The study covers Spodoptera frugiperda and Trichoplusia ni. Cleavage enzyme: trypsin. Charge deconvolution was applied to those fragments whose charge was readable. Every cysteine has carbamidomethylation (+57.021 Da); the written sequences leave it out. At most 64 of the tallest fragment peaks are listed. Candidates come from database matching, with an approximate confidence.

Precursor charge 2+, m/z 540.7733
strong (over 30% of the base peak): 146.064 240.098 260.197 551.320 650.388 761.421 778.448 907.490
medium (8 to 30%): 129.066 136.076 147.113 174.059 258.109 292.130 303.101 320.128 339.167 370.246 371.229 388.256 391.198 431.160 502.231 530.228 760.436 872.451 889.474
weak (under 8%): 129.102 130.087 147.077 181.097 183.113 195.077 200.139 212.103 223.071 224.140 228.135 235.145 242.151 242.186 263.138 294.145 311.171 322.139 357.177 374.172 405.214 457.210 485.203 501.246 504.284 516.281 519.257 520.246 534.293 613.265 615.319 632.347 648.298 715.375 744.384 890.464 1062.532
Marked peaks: 129.102 = y1-H2O+, 130.087 = y1-NH3+, 136.076 = Imm-Y, 146.064 = a1+, 147.113 = y1+, 174.059 = b1+, 200.139 = int(QV-CO), 228.135 = int(QV), 235.145 = int(VY-CO), 240.098 = int(EQ-H2O), 242.151 = int(QL), 242.186 = y2-H2O+, 258.109 = int(EQ), 260.197 = y2+, 263.138 = int(VY), 292.130 = int(YQ), 303.101 = b2+, 339.167 = int(EQV-H2O), 357.177 = int(EQV), 370.246 = y3-H2O+, 371.229 = y3-NH3+, 388.256 = y3+, 391.198 = int(QVY), 405.214 = int(YQL), 431.160 = b3+, 502.231 = a4+, 504.284 = int(VYQL), 519.257 = int(QVYQ), 530.228 = b4+, 534.293 = y4-NH3+, 551.320 = y4+, 650.388 = y5+, 761.421 = y6-NH3+, 778.448 = y6+, 889.474 = y7-H2O+, 890.464 = y7-NH3+, 907.490 = y7+
Hits:
  (+42.01)-MEQVYQLK [very strong]
Mods: acetylation on the N-terminus | Theoretical neutral mass: 1079.5321 Da | Precursor mass error: -0.1 ppm | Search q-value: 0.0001 | Precursor neutral mass: 1079.532 Da | Order taken from the database: none